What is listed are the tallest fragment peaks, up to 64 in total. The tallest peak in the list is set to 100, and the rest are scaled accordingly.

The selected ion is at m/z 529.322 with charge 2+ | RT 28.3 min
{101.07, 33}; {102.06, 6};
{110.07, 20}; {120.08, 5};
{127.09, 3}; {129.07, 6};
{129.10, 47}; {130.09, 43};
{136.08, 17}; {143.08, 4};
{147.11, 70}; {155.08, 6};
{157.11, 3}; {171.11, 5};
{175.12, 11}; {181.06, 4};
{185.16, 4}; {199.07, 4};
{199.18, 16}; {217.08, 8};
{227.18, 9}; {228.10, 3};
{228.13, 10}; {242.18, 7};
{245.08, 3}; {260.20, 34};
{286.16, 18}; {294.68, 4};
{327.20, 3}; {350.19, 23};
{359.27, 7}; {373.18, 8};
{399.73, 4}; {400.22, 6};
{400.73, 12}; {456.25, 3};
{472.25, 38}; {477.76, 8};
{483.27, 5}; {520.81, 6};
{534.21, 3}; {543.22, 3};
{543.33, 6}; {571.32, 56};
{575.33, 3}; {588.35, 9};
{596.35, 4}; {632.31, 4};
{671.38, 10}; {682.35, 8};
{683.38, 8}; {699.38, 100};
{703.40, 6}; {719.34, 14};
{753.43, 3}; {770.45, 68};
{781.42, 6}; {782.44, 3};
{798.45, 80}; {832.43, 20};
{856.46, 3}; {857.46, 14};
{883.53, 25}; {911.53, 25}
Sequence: RSEVVQVIK
Probability: 99%
PTMs: none; Chemical formula: C46H84N14O14; Calculated monoisotopic mass: 1056.6291 Da; Matched intensity: 74%; Bond coverage: 6 of 8; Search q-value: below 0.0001; Protein: Coiled-coil domain-containing protein 86 (Dmel\CG14210, Q9VWF8); Residues: 105-113
Fragment assignments: b6+ at 699.38, b7+ at 798.45, y1+ at 147.11, a7+ at 770.45, b5+ at 571.32, y1-H2O+ at 129.10, y1-NH3+ at 130.09, b4+ at 472.25, y2+ at 260.20, imm Q at 101.07, b8+ at 911.53, a8+ at 883.53, b6++ at 350.19, b5++ at 286.16, VQ internal at 228.13, a6+ at 671.38, b3+ at 373.18, b6-NH3+ at 682.35, SE internal at 217.08, y3+ at 359.27, y2-H2O+ at 242.18, b7-NH3+ at 781.42, precursor-NH3++ at 520.81, imm E at 102.06, b7++ at 399.73, SE-H2O internal at 199.07, VVQ internal at 327.20

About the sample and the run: Sample: Drosophila melanogaster. Proteins were proteolysed with trypsin. Spectra were recorded on Q Exactive using HCD fragmentation.